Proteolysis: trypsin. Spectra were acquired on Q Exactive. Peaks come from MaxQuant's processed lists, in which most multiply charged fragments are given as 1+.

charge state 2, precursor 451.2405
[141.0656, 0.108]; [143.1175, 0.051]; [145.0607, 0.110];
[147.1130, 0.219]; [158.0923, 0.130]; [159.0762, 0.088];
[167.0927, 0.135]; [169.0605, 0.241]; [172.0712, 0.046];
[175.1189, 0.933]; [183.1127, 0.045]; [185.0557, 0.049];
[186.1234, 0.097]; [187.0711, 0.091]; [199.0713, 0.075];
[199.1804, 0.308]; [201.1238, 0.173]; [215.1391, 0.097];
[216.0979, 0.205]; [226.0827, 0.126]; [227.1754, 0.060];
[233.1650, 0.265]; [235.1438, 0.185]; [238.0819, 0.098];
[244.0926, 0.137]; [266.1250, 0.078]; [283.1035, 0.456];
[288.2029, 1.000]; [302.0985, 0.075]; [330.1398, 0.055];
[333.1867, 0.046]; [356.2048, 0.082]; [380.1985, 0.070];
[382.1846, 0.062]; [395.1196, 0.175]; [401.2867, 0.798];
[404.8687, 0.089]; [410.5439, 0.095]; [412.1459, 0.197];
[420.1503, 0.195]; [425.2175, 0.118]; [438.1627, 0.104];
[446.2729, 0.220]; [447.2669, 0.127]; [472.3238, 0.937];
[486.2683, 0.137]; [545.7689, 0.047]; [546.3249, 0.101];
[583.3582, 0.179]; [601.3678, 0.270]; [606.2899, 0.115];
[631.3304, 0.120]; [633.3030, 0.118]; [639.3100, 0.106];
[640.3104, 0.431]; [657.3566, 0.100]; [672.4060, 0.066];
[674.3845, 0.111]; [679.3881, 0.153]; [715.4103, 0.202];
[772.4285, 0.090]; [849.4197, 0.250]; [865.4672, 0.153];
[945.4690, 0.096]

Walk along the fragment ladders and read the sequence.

The precursor ion (m/z 451.2405, charge 2+) has a neutral mass of 900.466 Da.

Reading the y ions from the C-terminus, with water plus a proton (19.018) as the start:
y1 175.1189: +156.1011 = R
y2 288.2029: +113.0840 = L/I
y3 401.2867: +113.0838 = L/I
y4 472.3238: +71.0371 = A
y5 601.3678: +129.0440 = E
y6 715.4103: +114.0425 = N
y7 772.4285: +57.0182 = G
Whole peptide (MH+) minus the last y ion: 129.05 = E

The peptide matched here is EGNEAILR; its mass is calculated as 900.466 Da. Note that the steps do not separate L from I.

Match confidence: confident
Fragment matches: y1-NH3 at 158.0923 | a2 at 159.0762 | b2-H2O at 169.0605 | GN internal at 172.0712 | y1 at 175.1189 | b2 at 187.0711 | IL-CO internal at 199.1804 | NE-CO internal at 216.0979 | NE-H2O internal at 226.0827 | IL internal at 227.1754 | NE internal at 244.0926 | b3-H2O at 283.1035 | y2 at 288.2029 | y3 at 401.2867 | b4-H2O at 412.1459 | y4 at 472.3238 | y5-H2O at 583.3582 | y5 at 601.3678 | y6 at 715.4103 | y7 at 772.4285